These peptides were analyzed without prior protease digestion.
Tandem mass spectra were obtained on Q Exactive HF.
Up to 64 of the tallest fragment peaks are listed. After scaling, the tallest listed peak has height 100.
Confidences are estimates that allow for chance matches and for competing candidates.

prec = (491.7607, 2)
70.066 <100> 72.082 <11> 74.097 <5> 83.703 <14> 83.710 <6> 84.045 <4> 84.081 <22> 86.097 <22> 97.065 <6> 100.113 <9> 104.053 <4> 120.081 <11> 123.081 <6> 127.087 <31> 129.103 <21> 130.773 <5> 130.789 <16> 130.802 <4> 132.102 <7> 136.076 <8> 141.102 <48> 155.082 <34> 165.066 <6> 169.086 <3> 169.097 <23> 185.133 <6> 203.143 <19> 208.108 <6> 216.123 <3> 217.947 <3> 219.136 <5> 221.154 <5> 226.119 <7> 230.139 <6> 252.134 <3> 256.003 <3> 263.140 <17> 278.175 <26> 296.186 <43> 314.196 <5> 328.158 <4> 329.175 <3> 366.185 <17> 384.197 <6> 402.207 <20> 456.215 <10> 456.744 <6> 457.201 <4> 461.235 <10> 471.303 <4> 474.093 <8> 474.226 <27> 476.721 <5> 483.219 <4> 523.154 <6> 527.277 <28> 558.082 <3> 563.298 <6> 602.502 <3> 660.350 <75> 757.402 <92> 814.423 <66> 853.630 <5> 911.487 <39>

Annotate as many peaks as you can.
132.102 (y1 +L) | 263.140 (y2 +M) | 563.298 (y5 +GRS) | 660.350 (y6 +P) | 757.402 (y7 +P) | 814.423 (y8 +G) | 169.097 (b2 +AP) | 226.119 (b3 +G) | 208.108 (b3-H2O) | 141.102 (a2) | 127.087 (int. PG-CO) | 155.082 (int. PG) | 252.134 (int. PGP) | 70.066 (immonium P) | 86.097 (immonium L/I) | 104.053 (immonium M)

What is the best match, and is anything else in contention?
APGPPGRSML
Match confidence: 99%

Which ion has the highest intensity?
The ion observed at m/z 70.066 is immonium P. It represents the immonium ion of proline.

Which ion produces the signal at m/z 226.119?
m/z 226.119 is assigned as b3, that is, the first 3 residues (APG), charge 1+.

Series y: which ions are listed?
y1, y2, y5, y6, y7 and y8.

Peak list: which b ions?
b2 and b3.